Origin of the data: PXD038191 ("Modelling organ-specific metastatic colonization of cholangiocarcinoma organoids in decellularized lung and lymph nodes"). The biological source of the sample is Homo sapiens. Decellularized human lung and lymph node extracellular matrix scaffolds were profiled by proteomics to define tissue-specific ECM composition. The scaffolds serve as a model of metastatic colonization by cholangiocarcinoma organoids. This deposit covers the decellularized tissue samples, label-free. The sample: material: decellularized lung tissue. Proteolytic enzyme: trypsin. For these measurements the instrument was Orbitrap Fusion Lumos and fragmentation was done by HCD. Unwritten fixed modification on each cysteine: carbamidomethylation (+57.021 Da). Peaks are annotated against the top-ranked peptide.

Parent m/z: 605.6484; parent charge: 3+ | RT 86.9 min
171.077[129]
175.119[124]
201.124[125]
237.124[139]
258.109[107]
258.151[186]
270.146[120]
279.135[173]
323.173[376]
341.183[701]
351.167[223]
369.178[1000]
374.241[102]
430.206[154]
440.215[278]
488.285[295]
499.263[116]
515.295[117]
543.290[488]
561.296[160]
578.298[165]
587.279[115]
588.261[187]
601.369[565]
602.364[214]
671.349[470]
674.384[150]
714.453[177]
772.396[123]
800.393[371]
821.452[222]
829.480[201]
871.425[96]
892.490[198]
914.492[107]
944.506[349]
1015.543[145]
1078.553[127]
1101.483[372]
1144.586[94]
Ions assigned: 258.109 (int. QE); 374.241 (y3); 430.206 (b4); 488.285 (y4); 515.295 (a5); 543.290 (b5); 601.369 (y5); 671.349 (b6); 714.453 (y6); 772.396 (a7); 800.393 (b7); 829.480 (y7); 871.425 (b8); 944.506 (y8); 1015.543 (y9); 1101.483 (b10); 1144.586 (y10)
Suggested sequence: GRDTLQEAN(deam)DILNNLK (near certain, 99%)
Calculated monoisotopic mass: 1813.9170 Da; Precursor error: +3.5 ppm; Matched intensity: 44%; Backbone bonds with an ion: 10 of 15; Organism: Homo sapiens; Stretches of unproven order: G1-T4, N14-K16